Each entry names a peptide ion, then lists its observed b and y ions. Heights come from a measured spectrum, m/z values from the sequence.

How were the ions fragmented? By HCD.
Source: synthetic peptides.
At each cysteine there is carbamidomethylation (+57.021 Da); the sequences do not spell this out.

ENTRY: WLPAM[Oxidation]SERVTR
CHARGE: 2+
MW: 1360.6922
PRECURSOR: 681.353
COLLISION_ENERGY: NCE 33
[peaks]
- 175.119; 695 "y1"
- 276.167; 57 "y2"
- 300.171; 296 "b2"
- 374.209; 28 "y6++"
- 375.235; 63 "y3"
- 531.336; 175 "y4"
- 531.772; 1000 "y9++"
- 588.314; 82 "y10++"
- 747.411; 84 "y6"
- 831.371; 41 "b7"
- 1062.536; 221 "y9"
- 1086.540; 34 "b9"
- 1187.588; 94 "b10"
//

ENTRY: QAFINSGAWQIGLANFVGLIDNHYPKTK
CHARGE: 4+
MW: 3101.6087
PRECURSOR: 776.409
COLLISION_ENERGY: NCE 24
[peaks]
- 147.113; 22 "y1"
- 200.103; 30 "b2"
- 347.171; 51 "b3"
- 387.219; 16 "y6++"
- 460.255; 45 "b4"
- 473.308; 49 "y4"
- 558.296; 22 "y9++"
- 610.668; 17 "y16+++"
- 614.838; 11 "y10++"
- 629.676; 15 "y17+++"
- 636.372; 12 "y5"
- 643.349; 67 "y11++"
- 661.330; 37 "b6"
- 667.370; 113 "y18+++"
- 692.883; 65 "y12++"
- 710.057; 39 "y19+++"
- 718.352; 43 "b7"
- 766.417; 113 "y13++"
- 789.389; 296 "b8"
- 823.438; 178 "y14++"
- 858.957; 293 "y15++"
- 881.794; 43 "y24+++"
- 887.473; 93 "y7"
- 915.499; 159 "y16++"
- 919.489; 33 "y25+++"
- 944.010; 1000 "y17++"
- 968.512; 25 "y26+++"
- 975.468; 65 "b9"
- 1000.552; 442 "y18++"
- 1064.581; 108 "y19++"
- 1103.527; 161 "b10"
- 1273.632; 21 "b12"
//

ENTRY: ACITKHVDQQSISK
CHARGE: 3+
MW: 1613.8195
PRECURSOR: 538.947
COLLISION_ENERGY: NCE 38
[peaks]
- 147.113; 413 "y1"
- 232.075; 1000 "b2"
- 234.145; 920 "y2"
- 345.159; 58 "b3"
- 347.229; 137 "y3"
- 356.184; 28 "b6++"
- 434.261; 277 "y4"
- 446.207; 61 "b4"
- 463.232; 81 "b8++"
- 521.270; 627 "y9++"
- 527.261; 85 "b9++"
- 562.320; 126 "y5"
- 574.302; 55 "b5"
- 585.317; 185 "y10++"
- 591.290; 91 "b10++"
- 634.806; 45 "b11++"
- 635.841; 374 "y11++"
- 690.378; 250 "y6"
- 692.383; 303 "y12++"
- 772.398; 141 "y13++"
- 805.405; 587 "y7"
- 810.429; 34 "b7"
- 904.473; 384 "y8"
- 925.456; 95 "b8"
- 1041.532; 347 "y9"
- 1053.515; 38 "b9"
- 1169.627; 38 "y10"
//

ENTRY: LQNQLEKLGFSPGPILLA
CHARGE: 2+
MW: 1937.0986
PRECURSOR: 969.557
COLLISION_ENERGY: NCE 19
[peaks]
- 203.139; 20 "y2"
- 242.150; 130 "b2"
- 316.223; 61 "y3"
- 356.193; 73 "b3"
- 484.251; 106 "b4"
- 526.360; 91 "y5"
- 583.381; 29 "y6"
- 597.336; 146 "b5"
- 629.843; 8 "b11++"
- 680.434; 1000 "y7"
- 706.880; 35 "b13++"
- 726.378; 186 "b6"
- 755.407; 29 "b14++"
- 767.466; 510 "y8"
- 791.964; 4 "y15++"
- 811.949; 476 "b15++"
- 848.985; 50 "y16++"
- 854.473; 212 "b7"
- 868.491; 731 "b16++"
- 913.015; 12 "y17++"
- 914.535; 75 "y9"
- 925.033; 546 "b17++"
- 967.557; 360 "b8"
- 971.556; 156 "y10"
- 1024.579; 117 "b9"
- 1084.640; 83 "y11"
- 1171.647; 327 "b10"
- 1212.735; 68 "y12"
- 1258.679; 456 "b11"
- 1341.778; 63 "y13"
- 1355.732; 15 "b12"
- 1412.753; 49 "b13"
- 1454.862; 36 "y14"
- 1582.920; 9 "y15"
- 1622.890; 32 "b15"
- 1696.963; 22 "y16"
- 1735.974; 6 "b16"
//

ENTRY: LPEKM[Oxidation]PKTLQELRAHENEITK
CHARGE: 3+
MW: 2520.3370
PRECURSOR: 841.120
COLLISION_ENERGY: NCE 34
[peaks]
- 147.113; 246 "y1"
- 211.144; 160 "b2"
- 248.160; 492 "y2"
- 340.187; 99 "b3"
- 361.245; 110 "y3"
- 468.282; 174 "b4"
- 604.330; 97 "y5"
- 605.831; 96 "y10++"
- 615.317; 73 "b5"
- 733.373; 41 "y6"
- 840.465; 202 "b7"
- 841.447; 1000 "y14++"
- 941.469; 46 "y8"
- 954.021; 706 "y16++"
- 1027.539; 86 "y17++"
- 1081.057; 176 "b18++"
- 1091.586; 142 "y18++"
- 1137.599; 53 "b19++"
- 1156.107; 49 "y19++"
//

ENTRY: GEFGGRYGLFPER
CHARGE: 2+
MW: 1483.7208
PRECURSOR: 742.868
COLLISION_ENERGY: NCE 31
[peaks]
- 175.119; 585 "y1"
- 187.071; 82 "b2"
- 334.140; 26 "b3"
- 401.214; 281 "y3"
- 548.283; 162 "y4"
- 576.301; 32 "y10++"
- 604.284; 102 "b6"
- 649.836; 1000 "y11++"
- 661.367; 31 "y5"
- 718.388; 200 "y6"
- 824.369; 22 "b8"
- 881.452; 273 "y7"
- 937.453; 134 "b9"
- 1084.521; 414 "b10"
- 1310.616; 293 "b12"
//

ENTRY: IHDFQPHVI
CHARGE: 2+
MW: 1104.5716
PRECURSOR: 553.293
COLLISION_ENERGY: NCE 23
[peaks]
- 132.102; 64 "y1"
- 231.170; 96 "y2"
- 251.150; 579 "b2"
- 366.177; 160 "b3"
- 438.212; 811 "b7++"
- 465.282; 209 "y4"
- 487.746; 1000 "b8++"
- 496.751; 947 "y8++"
- 641.304; 131 "b5"
- 855.436; 737 "y7"
- 875.416; 122 "b7"
//

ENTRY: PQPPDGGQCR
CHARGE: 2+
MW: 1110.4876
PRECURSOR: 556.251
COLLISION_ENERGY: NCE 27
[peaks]
- 175.119; 1 "y1"
- 226.119; 238 "b2"
- 323.171; 5 "b3"
- 335.150; 1 "y2"
- 346.643; 1 "y6++"
- 395.169; 40 "y7++"
- 420.224; 1 "b4"
- 443.695; 1000 "y8++"
- 507.725; 5 "y9++"
- 520.230; 1 "y4"
- 535.251; 6 "b5"
- 577.251; 45 "y5"
- 692.278; 69 "y6"
- 789.331; 47 "y7"
- 886.384; 316 "y8"
- 1014.442; 2 "y9"
//

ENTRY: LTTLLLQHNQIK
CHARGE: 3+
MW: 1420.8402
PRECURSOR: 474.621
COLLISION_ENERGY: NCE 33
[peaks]
- 147.113; 508 "y1"
- 215.139; 1000 "b2"
- 260.197; 228 "y2"
- 316.187; 105 "b3"
- 320.182; 42 "y5++"
- 384.212; 31 "y6++"
- 388.255; 52 "y3"
- 429.271; 65 "b4"
- 440.754; 167 "y7++"
- 497.296; 390 "y8++"
- 502.298; 221 "y4"
- 553.838; 192 "y9++"
- 604.362; 318 "y10++"
- 639.357; 357 "y5"
- 654.885; 177 "y11++"
- 767.416; 198 "y6"
- 880.500; 367 "y7"
- 993.584; 237 "y8"
- 1106.668; 44 "y9"
- 1162.658; 17 "b10"
//

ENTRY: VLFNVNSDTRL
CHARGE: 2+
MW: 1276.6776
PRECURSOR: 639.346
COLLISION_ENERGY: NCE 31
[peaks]
- 213.160; 573 "b2"
- 288.203; 28 "y2"
- 360.228; 64 "b3"
- 389.251; 466 "y3"
- 402.714; 9 "y7++"
- 459.736; 13 "y8++"
- 474.271; 117 "b4"
- 504.278; 80 "y4"
- 533.270; 74 "y9++"
- 573.340; 57 "b5"
- 589.812; 20 "y10++"
- 591.310; 243 "y5"
- 705.353; 1000 "y6"
- 804.421; 491 "y7"
- 918.464; 705 "y8"
- 1065.532; 837 "y9"
- 1178.616; 70 "y10"
//